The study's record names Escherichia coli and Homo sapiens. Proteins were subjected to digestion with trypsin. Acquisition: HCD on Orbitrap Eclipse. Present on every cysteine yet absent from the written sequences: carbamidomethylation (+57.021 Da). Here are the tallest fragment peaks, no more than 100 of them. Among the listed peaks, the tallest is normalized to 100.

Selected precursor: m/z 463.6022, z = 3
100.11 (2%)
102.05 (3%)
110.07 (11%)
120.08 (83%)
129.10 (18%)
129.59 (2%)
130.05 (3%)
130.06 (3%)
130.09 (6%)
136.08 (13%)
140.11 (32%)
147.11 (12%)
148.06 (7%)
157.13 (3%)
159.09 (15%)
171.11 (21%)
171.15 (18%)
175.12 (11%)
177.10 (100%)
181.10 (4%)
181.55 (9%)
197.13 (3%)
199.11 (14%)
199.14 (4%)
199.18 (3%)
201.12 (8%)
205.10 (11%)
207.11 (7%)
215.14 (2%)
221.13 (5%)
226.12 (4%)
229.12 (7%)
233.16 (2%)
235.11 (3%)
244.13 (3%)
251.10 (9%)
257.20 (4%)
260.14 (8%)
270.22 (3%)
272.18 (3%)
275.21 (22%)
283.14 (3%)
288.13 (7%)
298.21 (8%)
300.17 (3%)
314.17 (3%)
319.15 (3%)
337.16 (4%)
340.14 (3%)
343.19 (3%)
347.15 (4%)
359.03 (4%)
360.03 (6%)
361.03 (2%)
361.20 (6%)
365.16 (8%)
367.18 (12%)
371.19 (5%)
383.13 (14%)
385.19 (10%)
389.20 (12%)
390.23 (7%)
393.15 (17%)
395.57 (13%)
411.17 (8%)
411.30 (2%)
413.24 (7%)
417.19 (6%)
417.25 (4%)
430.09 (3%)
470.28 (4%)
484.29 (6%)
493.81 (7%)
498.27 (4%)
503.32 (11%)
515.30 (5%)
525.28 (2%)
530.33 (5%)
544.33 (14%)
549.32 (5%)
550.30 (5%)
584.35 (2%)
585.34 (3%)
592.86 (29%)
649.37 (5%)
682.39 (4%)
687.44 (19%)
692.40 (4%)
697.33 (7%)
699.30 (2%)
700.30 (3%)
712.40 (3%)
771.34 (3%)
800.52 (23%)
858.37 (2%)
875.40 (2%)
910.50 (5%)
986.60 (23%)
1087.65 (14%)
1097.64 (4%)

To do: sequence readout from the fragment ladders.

Charge 3+ and m/z 463.6022 put the neutral mass of the precursor at 1387.785 Da.

y ladder as read from the C-terminus, with water plus a proton (19.018) as the base:
y1 147.11: +128.09 = K
y2 275.21: +128.10 = K
y3 390.23: +115.02 = D
y4 503.32: +113.09 = L/I
y 687.44: +184.12 = a mass that would fit A + L/I
y 800.52: +113.08 = L/I
y 986.60: +186.08 = W
y 1087.65: +101.05 = T
Gap between the last y ion and the whole peptide (MH+): 301.14 = a gap of unknown composition

Result: <301.14>TWL<184.12>LDKK, incomplete where a mass is shown. Read L as L or I.

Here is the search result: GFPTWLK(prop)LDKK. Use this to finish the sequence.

301.14 Da is GFP, whose residues add up to 301.143.
184.12 Da is K(prop), whose residues add up to 184.121.
Calculated mass 1387.786 Da; observed 1387.785 Da.

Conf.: 90%
Peak labels: 120.08 (Imm-F); 129.10 (y1-H2O); 129.59 (y2-NH3++); 130.09 (y1-NH3); 147.11 (y1); 159.09 (Imm-W); 171.11 (int(PT-CO)); 177.10 (a2); 181.10 (int(PT-H2O)); 199.11 (int(PT)); 201.12 (int(LD-CO)); 205.10 (b2); 229.12 (int(LD)); 244.13 (int(DK)); 257.20 (y2-H2O); 260.14 (int(TW-CO)); 270.22 (int(LK(prop)-CO)); 272.18 (int(WL-CO)); 275.21 (y2); 288.13 (int(TW)); 298.21 (int(LK(prop))); 300.17 (int(WL)); 385.19 (b4-H2O); 390.23 (y3); 395.57 (y9+++); 411.30 (int(LK(prop)L)); 413.24 (int(K(prop)LD)); 484.29 (int(WLK(prop))); 493.81 (y7++); 498.27 (int(PTWL)); 503.32 (y4); 544.33 (y8++); 585.34 (int(TWLK(prop))); 592.86 (y9++); 682.39 (int(PTWLK(prop))); 687.44 (y5); 800.52 (y6); 986.60 (y7); 1087.65 (y8)